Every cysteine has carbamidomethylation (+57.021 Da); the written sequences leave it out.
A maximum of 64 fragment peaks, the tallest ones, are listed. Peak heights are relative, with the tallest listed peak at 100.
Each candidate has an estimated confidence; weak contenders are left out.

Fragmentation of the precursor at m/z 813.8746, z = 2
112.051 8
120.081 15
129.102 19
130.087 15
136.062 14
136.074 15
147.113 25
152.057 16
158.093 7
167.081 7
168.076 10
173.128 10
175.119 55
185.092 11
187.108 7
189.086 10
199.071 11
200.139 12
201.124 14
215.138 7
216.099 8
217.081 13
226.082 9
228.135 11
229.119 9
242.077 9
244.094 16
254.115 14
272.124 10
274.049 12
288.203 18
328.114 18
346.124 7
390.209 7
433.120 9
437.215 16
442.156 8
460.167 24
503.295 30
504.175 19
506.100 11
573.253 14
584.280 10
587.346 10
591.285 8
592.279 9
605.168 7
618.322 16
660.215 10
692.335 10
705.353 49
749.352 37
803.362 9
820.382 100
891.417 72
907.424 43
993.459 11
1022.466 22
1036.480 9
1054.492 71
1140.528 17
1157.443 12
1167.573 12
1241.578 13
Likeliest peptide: DTENIFSAGTSSNGAR
Conf.: 99%
Modified residues: none
Elemental formula: C65H103N21O28
Calculated mass: 1625.7281 Da
Share of listed intensity explained: 47%
Backbone bonds with an ion: 10 of 15
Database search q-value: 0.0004
Source protein: Putative N(4)-(beta-N-acetylglucosaminyl)-L-asparaginase (R04B3.2, Q21697)
Protein positions: 219-234
Organism: Caenorhabditis elegans
Order taken from the database: D1-T2, S11-A15
Ion assignments:
112.051 8 unknown
120.081 15 immonium F
129.102 19 unknown
130.087 15 unknown
136.062 14 unknown
136.074 15 unknown
147.113 25 unknown
152.057 16 unknown
158.093 7 y1-NH3
167.081 7 unknown
168.076 10 unknown
173.128 10 unknown
175.119 55 y1
185.092 11 unknown
187.108 7 unknown
189.086 10 a2
199.071 11 b2-H2O
200.139 12 internal NI-CO
201.124 14 unknown
215.138 7 unknown
216.099 8 internal SAG
217.081 13 b2
226.082 9 internal EN-H2O
228.135 11 internal NI
229.119 9 unknown
242.077 9 unknown
244.094 16 internal EN
254.115 14 unknown
272.124 10 unknown
274.049 12 unknown
288.203 18 unknown
328.114 18 b3-H2O
346.124 7 b3
390.209 7 unknown
433.120 9 unknown
437.215 16 unknown
442.156 8 b4-H2O
460.167 24 b4
503.295 30 unknown
504.175 19 unknown
506.100 11 unknown
573.253 14 b5
584.280 10 unknown
587.346 10 unknown
591.285 8 y6
592.279 9 unknown
605.168 7 unknown
618.322 16 unknown
660.215 10 unknown
692.335 10 y7
705.353 49 unknown
749.352 37 y8
803.362 9 y9-NH3
820.382 100 y9
891.417 72 unknown
907.424 43 y10
993.459 11 unknown
1022.466 22 unknown
1036.480 9 y11-H2O
1054.492 71 y11
1140.528 17 unknown
1157.443 12 unknown
1167.573 12 y12
1241.578 13 unknown

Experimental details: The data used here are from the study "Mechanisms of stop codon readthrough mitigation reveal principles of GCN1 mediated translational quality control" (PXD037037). The study covers Caenorhabditis elegans and Homo sapiens. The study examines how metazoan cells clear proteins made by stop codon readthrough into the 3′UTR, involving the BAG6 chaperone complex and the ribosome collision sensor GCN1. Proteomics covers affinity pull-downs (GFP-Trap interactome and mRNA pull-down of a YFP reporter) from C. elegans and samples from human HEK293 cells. Digestion was done with trypsin. Instrument and fragmentation method: Q Exactive HF, HCD.